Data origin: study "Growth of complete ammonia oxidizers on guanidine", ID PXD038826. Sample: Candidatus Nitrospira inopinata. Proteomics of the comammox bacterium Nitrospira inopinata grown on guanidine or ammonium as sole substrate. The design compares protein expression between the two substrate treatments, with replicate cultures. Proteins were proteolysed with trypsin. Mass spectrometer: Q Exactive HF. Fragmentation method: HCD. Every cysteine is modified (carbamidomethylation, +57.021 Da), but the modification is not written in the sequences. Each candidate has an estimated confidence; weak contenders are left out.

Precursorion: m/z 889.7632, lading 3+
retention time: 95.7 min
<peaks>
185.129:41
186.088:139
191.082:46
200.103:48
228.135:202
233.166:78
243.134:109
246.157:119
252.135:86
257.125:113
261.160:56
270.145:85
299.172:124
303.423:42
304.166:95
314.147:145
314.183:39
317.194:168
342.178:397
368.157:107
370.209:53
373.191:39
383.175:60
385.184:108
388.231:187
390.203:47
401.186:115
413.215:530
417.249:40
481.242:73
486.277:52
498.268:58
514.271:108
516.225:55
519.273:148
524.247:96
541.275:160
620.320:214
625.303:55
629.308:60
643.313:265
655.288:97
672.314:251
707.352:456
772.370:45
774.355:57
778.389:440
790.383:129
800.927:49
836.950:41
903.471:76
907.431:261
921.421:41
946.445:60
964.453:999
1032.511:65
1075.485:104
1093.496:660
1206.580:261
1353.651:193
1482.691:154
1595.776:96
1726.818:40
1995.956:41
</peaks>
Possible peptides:
1. [Carbamyl]-LANAQMPATMLEFLEGEASTMAAAR [0.85]
Mods: carbamylation on the N-terminus; Molecular formula: C112H183N31O38S3; Share of listed intensity explained: 84%; Bond coverage: 20 of 24; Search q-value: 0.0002; From protein: Putative Fumarylacetoacetase (NITINOP_0951, A0A0S4KU24); Protein positions: 48-72; Species: Candidatus Nitrospira; Precursor neutral mass: 2666.268 Da
Annotation: 186.09 (internal-AN) | 200.10 (internal-AQ) | 228.14 (b2) | 233.17 (internal-FL-CO) | 243.13 (internal-LE) | 246.16 (y2) | 252.14 (internal-PAT-H2O) | 257.13 (internal-ANA) | 261.16 (internal-FL) | 270.15 (internal-PAT) | 314.15 (internal-NAQ) | 314.18 (a3) | 317.19 (y3) | 342.18 (b3) | 385.18 (internal-ANAQ) | 388.23 (y4) | 390.20 (internal-LEF) | 401.19 (internal-MPAT) | 413.22 (b4) | 514.27 (internal-PATML) | 519.27 (y5) | 524.25 (b5-NH3) | 541.28 (b5) | 620.32 (y6) | 643.31 (internal-PATMLE) | 655.29 (b6-NH3) | 672.31 (b6) | 707.35 (y7) | 778.39 (y8) | 907.43 (y9) | 946.45 (y10-H2O) | 964.45 (y10) | 1075.49 (y11-H2O) | 1093.50 (y11) | 1206.58 (y12) | 1353.65 (y13) | 1482.69 (y14) | 1595.78 (y15) | 1726.82 (y16) | 1995.96 (y19)